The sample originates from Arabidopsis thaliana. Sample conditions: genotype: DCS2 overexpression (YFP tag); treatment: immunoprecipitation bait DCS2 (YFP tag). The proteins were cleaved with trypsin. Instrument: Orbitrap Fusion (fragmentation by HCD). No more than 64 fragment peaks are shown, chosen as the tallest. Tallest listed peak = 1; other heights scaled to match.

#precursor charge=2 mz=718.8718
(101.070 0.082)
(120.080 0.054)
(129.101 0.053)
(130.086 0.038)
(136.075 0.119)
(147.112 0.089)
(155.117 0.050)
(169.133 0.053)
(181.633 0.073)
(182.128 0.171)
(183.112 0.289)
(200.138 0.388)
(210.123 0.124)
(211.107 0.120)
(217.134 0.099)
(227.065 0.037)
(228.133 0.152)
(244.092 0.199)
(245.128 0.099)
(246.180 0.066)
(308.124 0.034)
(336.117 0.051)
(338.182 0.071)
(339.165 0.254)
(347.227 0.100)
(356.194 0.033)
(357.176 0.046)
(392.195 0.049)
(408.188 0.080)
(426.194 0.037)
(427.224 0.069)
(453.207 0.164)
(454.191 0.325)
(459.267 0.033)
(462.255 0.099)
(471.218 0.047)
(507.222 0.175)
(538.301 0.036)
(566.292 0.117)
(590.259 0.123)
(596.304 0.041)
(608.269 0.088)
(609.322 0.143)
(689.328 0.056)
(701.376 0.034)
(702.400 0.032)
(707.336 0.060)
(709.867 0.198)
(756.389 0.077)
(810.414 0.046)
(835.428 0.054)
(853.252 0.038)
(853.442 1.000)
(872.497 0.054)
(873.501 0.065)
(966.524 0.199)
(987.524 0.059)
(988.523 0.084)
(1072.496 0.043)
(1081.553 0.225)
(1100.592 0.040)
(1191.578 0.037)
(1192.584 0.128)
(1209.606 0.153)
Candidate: QVQDLPFFDTVK 99%
Molecular formula: C67H101N15O20; Calculated mass: 1435.7347 Da; Precursor mass error: -4.0 ppm; Explained intensity: 77%; Bond coverage: 10 of 11; Termini: one end was not made by the enzyme; Stretches of unproven order: Q1-V2
Ions assigned: 101.070 is a1; 120.080 is imm F; 129.101 is y1-H2O; 130.086 is y1-NH3; 147.112 is y1; 200.138 is a2; 210.123 is b2-H2O; 211.107 is b2-NH3; 217.134 is int PF-CO; 228.133 is b2; 244.092 is int QD; 245.128 is int PF; 246.180 is y2; 338.182 is b3-H2O; 339.165 is b3-NH3; 347.227 is y3; 356.194 is b3; 357.176 is int QDL; 392.195 is int PFF; 427.224 is y7++; 453.207 is b4-H2O; 454.191 is b4-NH3; 462.255 is y4; 471.218 is b4; 507.222 is int PFFD; 566.292 is b5-H2O; 596.304 is y10-H2O++; 608.269 is int PFFDT; 609.322 is y5; 707.336 is int PFFDTV; 709.867 is prec-H2O++; 756.389 is y6; 810.414 is b7-H2O; 835.428 is y7-H2O; 853.442 is y7; 966.524 is y8; 1072.496 is b9-H2O; 1081.553 is y9; 1192.584 is y10-NH3; 1209.606 is y10